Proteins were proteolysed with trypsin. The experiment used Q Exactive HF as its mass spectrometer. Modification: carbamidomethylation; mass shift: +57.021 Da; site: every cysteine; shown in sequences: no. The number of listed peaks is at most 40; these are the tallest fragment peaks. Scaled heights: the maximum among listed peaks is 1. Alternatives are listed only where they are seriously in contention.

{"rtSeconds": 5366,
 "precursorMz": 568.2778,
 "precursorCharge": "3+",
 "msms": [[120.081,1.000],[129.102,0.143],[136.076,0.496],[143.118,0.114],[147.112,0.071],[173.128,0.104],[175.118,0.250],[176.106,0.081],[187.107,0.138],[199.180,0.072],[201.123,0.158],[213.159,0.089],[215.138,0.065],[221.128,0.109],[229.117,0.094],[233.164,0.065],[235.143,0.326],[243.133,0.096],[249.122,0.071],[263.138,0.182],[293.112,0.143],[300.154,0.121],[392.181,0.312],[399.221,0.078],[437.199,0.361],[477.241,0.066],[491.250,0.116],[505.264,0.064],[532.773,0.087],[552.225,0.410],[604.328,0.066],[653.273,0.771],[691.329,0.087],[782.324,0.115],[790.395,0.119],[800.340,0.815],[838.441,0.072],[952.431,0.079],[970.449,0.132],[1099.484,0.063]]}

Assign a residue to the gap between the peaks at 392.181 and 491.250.
The gap amounts to 99.069; the matching residue is valine (V) at residue mass 99.068.

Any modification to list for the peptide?
No, none.

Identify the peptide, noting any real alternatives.
VYEVLEGIFTDMMR
Probability: 99%

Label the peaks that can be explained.
120.081	imm F
800.340	y6
653.273	y5
136.076	imm Y
552.225	y4
437.199	y3
235.143	a2
392.181	b3
175.118	y1
263.138	b2
201.123	int(EV-CO)
293.112	int(YE)
970.449	y8
300.154	int(LEG)
790.395	b7
491.250	b4
782.324	y6-H2O
221.128	int(FT-CO)
243.133	int(LE)
229.117	int(EV)
213.159	int(VL)
952.431	y8-H2O
399.221	int(VLEG)
249.122	int(FT)
604.328	b5
215.138	int(LE-CO)
505.264	int(YEVL)
1099.484	y9

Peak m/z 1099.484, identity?
m/z 1099.484 is assigned as y9, that is, the last 9 residues (EGIFTDMMR), charge 1+.

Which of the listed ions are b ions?
b2, b3, b4, b5 and b7.

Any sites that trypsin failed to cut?
It has none.